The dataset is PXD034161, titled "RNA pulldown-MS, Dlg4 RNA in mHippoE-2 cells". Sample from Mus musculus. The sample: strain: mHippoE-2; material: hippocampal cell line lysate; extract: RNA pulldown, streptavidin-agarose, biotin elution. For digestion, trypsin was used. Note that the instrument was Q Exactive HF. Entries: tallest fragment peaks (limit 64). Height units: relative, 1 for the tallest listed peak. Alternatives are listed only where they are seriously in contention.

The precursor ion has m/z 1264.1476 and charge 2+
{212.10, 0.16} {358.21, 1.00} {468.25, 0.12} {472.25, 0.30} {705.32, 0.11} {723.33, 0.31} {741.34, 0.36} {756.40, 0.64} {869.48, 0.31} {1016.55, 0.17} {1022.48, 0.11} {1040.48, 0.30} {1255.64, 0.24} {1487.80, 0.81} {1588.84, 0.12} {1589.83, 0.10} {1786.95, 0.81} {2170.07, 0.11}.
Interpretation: [-17.0265]-QKVEGSEPTTPFNLFIGNLNPNK 90%
Modified residues: cyclisation to pyroglutamate on the N-terminus; Formula: C114H175N29O36; Explained intensity: 97%; Bonds covered: 9 of 22; Species: Mus musculus
Assignments: 358.21 is y3; 1786.95 is y16; 1487.80 is y13; 756.40 is y7; 741.34 is b7; 723.33 is b7-H2O; 869.48 is y8; 472.25 is y4; 1040.48 is b10; 1255.64 is prec-NH3^2; 1016.55 is y9; 212.10 is int NP; 468.25 is b4; 1588.84 is y14; 1022.48 is b10-H2O; 2170.07 is b20